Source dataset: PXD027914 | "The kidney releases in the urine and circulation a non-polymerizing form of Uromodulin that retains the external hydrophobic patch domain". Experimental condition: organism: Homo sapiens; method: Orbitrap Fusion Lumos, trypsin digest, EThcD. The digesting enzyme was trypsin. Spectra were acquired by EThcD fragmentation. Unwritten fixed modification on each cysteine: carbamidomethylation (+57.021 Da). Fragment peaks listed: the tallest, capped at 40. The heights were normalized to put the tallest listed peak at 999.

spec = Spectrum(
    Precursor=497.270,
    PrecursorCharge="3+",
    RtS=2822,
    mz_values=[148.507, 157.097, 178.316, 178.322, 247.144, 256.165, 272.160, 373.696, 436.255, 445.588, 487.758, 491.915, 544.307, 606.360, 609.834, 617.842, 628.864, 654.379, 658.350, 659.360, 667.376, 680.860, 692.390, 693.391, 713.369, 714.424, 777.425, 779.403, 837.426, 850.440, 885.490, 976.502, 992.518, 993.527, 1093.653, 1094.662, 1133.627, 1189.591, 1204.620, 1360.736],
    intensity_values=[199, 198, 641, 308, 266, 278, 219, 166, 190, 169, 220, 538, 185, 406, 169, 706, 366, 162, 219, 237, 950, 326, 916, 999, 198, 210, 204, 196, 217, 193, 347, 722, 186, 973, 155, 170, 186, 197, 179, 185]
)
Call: CGYVAIVGRPNVGK
Assignment confidence: 0.90
Matched intensity: 27% | Neutral mass: 1488.788 Da | Order not shown by the fragments: C1-G2, V4-G8, P10-N11, V12-G13
Assigned peaks: 993.53 c9 | 976.50 b9 | 628.86 z12²⁺ | 680.86 c13²⁺ | 837.43 c8 | 779.40 c7-H | 992.52 c9-H | 1204.62 c11 | 1094.66 z11+H | 654.38 z6 | 1093.65 z11